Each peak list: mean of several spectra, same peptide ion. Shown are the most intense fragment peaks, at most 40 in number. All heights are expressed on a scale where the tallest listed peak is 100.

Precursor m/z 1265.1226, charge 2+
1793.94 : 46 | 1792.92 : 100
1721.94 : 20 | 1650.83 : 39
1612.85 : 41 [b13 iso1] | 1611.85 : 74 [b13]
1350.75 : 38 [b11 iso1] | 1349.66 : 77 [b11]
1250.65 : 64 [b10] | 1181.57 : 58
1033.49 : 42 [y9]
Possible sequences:
1. [iTRAQ8plex]-SAC[Carbamidomethyl]DAAGSLLVFDEVQC[Carbamidomethyl]GLGR (confidence 60%)

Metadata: Biological source: Arabidopsis thaliana. MS2 fragmentation method: CID. The fragment scans are low resolution (about ±0.5 m/z).